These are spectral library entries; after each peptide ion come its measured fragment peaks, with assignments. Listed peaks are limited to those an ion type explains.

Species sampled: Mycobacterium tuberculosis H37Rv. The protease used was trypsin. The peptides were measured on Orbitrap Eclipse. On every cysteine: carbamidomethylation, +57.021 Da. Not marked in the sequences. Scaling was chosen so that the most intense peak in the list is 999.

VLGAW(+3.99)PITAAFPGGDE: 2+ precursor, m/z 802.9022
120.081 62 immonium F
129.065 20 internal-GA
148.060 50 y1
155.081 61 internal-PG
159.090 23 immonium W
185.164 75 a2
212.103 81 internal-PGG
213.159 44 b2
263.088 51 y2
270.181 41 b3
294.179 26 internal-PIT-H2O
312.192 28 internal-PIT
319.138 28 internal-GAW(+3.99)
327.130 285 internal-PGGD
341.217 44 b4
377.129 67 y4
383.227 27 internal-PITA
454.267 80 internal-PITAA
456.174 77 y5-H2O
474.183 999 y5
531.293 50 b5
601.333 41 internal-PITAAF
621.251 175 y6
628.337 31 b6
984.541 57 b10
1131.616 36 b11
Certainty: fairly confident

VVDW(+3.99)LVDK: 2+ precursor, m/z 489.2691
129.102 308 y1-H2O
130.086 96 y1-NH3
147.113 179 y1
171.149 999 a2
199.144 209 b2
262.142 209 y2
361.207 364 y3
419.195 460 internal-DW(+3.99)L
474.291 141 y4
518.264 117 internal-VDW(+3.99)L
664.365 224 y5
779.395 996 y6
878.461 496 y7
Certainty: fairly confident

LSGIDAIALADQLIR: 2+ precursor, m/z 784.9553
175.117 147 y1
201.123 67 b2
240.134 200 b3-H2O
286.140 62 internal-GID
288.203 85 y2
300.157 66 internal-IDA
357.177 84 internal-DQL
373.172 81 internal-SGID
468.250 63 b5-H2O
529.346 162 y4
539.279 73 b6-H2O
557.293 131 b6
644.375 120 y5
715.413 390 y6
828.499 379 y7
899.535 999 y8
1012.617 438 y9
1083.657 287 y10
1198.684 517 y11
Certainty: confident